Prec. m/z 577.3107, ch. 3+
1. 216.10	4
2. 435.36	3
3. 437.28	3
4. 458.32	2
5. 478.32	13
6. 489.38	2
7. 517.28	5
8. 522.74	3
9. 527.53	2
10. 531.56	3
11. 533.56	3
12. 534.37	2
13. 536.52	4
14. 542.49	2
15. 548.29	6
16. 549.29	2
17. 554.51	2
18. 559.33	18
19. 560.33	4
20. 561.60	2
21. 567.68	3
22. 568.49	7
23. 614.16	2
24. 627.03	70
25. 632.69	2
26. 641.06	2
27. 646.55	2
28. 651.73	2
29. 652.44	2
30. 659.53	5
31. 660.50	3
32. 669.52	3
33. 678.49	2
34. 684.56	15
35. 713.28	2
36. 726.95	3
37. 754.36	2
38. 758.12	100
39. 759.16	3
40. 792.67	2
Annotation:
b2 216.10
y7 2+ 435.36
b4 478.32
b9 2+ 536.52
y10 2+ 627.03
y5 659.53
y5 M+1 660.50
y11 2+ 684.56
b12 2+ 726.95
y12 2+ 758.12
b13 2+ 792.67
Top hit: SKFDIRNPLSFFMK
Match confidence: almost certain
Competing matches: nothing close
Calculated monoisotopic mass: 1728.9021 Da
Precursor mass error: +4.7 ppm
Source protein: DNA-directed RNA polymerase subunit beta' (rpoC, Q4A970)
Location: 1396-1409
Protein's organism: Mesomycoplasma hyopneumoniae
Neutral mass: 1728.910 Da

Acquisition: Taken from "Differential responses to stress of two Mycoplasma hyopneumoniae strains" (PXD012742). Organisms in this study: Mesomycoplasma hyopneumoniae J and Mesomycoplasma hyopneumoniae 7448. Proteins were digested with trypsin. Instrument: LTQ Orbitrap Elite, CID. Fragment tolerance: 0.5 m/z.